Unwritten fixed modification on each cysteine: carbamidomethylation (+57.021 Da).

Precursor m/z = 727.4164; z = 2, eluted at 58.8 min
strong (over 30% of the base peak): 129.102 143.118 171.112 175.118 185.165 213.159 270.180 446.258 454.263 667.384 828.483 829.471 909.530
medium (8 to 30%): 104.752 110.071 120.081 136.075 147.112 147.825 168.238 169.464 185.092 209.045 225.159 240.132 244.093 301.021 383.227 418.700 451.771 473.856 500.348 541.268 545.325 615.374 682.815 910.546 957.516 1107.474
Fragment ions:
mz,ion
147.112,y1 +K
446.258,y4 +AVE
545.325,y5 +V
828.483,y8 +PSV
957.516,y9 +E
171.112,b2 +GI
270.180,b3 +V
129.102,y1-H2O
143.118,a2
383.227,internal PSVV
454.263,internal PSVVA
Top candidate: GIVLNEPSVVAVEK
Posterior probability: 0.99
PTMs: none | Elemental formula: C65H112N16O21 | Precursor mass error: -0.4 ppm | Explained intensity: 44% | Cleavages seen: 7 of 13 | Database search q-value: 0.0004 | Protein: Cell shape-determining protein MreB (mreB, A0A0K2G8L5) | Location: 32-45 | Taxon: Nitrospira moscoviensis | Measured neutral mass: 1452.818 Da

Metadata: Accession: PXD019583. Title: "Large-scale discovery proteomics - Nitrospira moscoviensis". Biological source: Nitrospira moscoviensis. Conditions of this sample: run type: fraction series; strain: M-1; genome: NZ_CP011801.1; material: cells; medium: NOB mineral salts medium with nitrite; setting: membrane bioreactor, steady state; extract: soluble protein fraction, high pH reversed-phase fractionated; fraction: high pH fraction 8. The sample was digested using trypsin. The experiment used Q Exactive as its mass spectrometer.